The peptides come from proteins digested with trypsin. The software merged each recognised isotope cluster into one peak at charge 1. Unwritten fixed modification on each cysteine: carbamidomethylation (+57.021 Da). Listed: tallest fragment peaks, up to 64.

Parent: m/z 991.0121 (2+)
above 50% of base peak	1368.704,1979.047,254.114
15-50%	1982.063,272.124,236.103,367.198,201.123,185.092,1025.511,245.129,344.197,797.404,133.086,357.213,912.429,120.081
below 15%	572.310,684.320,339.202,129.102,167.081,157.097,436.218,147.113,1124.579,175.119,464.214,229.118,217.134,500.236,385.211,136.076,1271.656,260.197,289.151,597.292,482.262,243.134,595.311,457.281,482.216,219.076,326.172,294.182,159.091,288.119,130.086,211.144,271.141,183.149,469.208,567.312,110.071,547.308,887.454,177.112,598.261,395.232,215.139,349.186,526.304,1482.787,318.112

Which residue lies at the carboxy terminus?
Lysine, K.

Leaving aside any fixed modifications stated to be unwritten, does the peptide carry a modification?
No, none.

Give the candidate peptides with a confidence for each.
DLPSSLPFVIDLSDSTFK 0.99

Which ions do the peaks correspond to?
y1 = 147.11; y2 = 294.18; y3 = 395.23; y4 = 482.26; y5 = 597.29; y6 = 684.32; y7 = 797.40; y8 = 912.43; y9 = 1025.51; y10 = 1124.58; y11 = 1271.66; y12 = 1368.70; b2 = 229.12; b3 = 326.17; b5 = 500.24; y1-18 = 129.10; y1-17 = 130.09; b5-18 = 482.22; b6-18 = 595.31; a2 = 201.12; internal PSS-18 = 254.11; internal PSS = 272.12; internal PFV = 344.20; internal LPSS = 385.21; internal LPFV = 457.28; internal PFVID = 572.31; immonium F = 120.08